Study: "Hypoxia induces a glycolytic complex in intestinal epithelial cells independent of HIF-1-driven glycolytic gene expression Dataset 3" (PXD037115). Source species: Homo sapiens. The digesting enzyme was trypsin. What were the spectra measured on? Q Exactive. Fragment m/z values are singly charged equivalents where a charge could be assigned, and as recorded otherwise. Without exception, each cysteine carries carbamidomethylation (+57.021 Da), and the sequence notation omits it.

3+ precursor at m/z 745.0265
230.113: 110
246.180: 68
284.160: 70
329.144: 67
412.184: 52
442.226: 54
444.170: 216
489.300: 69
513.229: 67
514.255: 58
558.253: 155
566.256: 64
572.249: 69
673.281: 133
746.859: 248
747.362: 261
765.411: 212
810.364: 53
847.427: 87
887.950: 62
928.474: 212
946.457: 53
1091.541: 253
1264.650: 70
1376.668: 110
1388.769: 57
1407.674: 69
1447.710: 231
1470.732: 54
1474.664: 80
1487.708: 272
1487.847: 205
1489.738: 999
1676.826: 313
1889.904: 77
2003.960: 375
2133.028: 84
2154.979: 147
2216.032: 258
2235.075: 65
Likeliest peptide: TQNDVDIADVAYYFEKDVK (almost certain, 99%)
Modifications: none
Precursor mass error: -0.4 ppm
Bonds covered: 12 of 18
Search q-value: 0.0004
From protein: Epithelial cell adhesion molecule (EPCAM, P16422)
Precursor neutral mass: 2232.058 Da
Residues whose order the peaks leave open: T1-Q2, D9-A11, F14-E15, K16-D17, V18-K19
Peak identities:
230.113: 110 [b2]
246.180: 68 [y2]
284.160: 70 [?]
329.144: 67 [internal NDV]
412.184: 52 [?]
442.226: 54 [?]
444.170: 216 [internal NDVD]
489.300: 69 [y4]
513.229: 67 [?]
514.255: 58 [?]
558.253: 155 [b5]
566.256: 64 [?]
572.249: 69 [?]
673.281: 133 [b6]
746.859: 248 [?]
747.362: 261 [?]
765.411: 212 [y6]
810.364: 53 [?]
847.427: 87 [?]
887.950: 62 [y15²⁺]
928.474: 212 [y7]
946.457: 53 [?]
1091.541: 253 [y8]
1264.650: 70 [?]
1376.668: 110 [y11]
1388.769: 57 [?]
1407.674: 69 [?]
1447.710: 231 [y12]
1470.732: 54 [?]
1474.664: 80 [?]
1487.708: 272 [?]
1487.847: 205 [?]
1489.738: 999 [?]
1676.826: 313 [?]
1889.904: 77 [y16]
2003.960: 375 [y17]
2133.028: 84 [?]
2154.979: 147 [?]
2216.032: 258 [?]
2235.075: 65 [?]